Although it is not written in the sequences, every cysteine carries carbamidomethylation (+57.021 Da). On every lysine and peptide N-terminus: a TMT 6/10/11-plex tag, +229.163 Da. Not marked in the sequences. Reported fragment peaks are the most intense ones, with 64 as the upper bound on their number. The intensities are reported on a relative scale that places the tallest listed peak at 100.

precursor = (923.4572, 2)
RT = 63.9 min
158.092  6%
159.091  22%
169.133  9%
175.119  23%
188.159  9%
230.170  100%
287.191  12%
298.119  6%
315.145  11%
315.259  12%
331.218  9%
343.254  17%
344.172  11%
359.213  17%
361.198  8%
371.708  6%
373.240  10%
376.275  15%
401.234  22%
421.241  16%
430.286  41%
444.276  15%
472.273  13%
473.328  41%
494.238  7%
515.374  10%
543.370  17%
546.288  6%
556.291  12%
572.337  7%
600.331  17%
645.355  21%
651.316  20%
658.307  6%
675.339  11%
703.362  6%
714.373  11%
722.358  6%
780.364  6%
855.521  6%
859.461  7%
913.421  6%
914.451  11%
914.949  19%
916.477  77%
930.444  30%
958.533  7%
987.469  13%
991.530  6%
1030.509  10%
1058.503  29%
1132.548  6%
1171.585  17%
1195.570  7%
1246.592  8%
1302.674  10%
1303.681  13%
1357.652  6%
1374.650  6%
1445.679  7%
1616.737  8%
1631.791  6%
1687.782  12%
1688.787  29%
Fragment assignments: 175.12 y1 +R, 361.20 y2 +W, 675.34 y4 +WQ, 859.46 y6 +AI, 916.48 y7 +G, 1132.55 y9 +TD, 1246.59 y10 +N, 1374.65 y11 +Q, 1445.68 y12 +A, 780.36 y13++ +N, 287.19 b1 +G, 401.23 b2 +N, 472.27 b3 +A, 600.33 b4 +Q, 714.37 b5 +N, 930.44 b7 +TD, 987.47 b8 +G, 1058.50 b9 +A, 1171.59 b10 +I, 1357.65 b11 +W, 158.09 y1-NH3, 344.17 y2-NH3, 658.31 y4-NH3, 913.42 b7-NH3, 373.24 a2, 444.28 a3, 572.34 a4, 1030.51 a9, 914.45 prec-H2O++, 914.95 prec-NH3++, 315.15 int. WQ, 159.09 immonium W, 230.17 intact tag
Sequence: GNAQNTDGAIWQWR
Chance of being right: 90%
Also possible: nothing close
Modifications: only the fixed ones
Chemical formula: C78[13C]4H121N24[15N]O24
Theoretical neutral mass: 1844.9121 Da
Mass error: -6.6 ppm
Share of listed intensity explained: 58%
Bond coverage: 12 of 13
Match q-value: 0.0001
Stretches of unproven order: T6-D7

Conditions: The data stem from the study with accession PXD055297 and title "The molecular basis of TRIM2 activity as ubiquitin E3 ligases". Species in the dataset: Homo sapiens and Mus musculus. Experimental condition: method: TMT isobaric labelling, high pH reversed-phase fractionation, nanoLC-MS/MS DDA; fraction: fraction 11. Digested with trypsin. Fragmentation: HCD.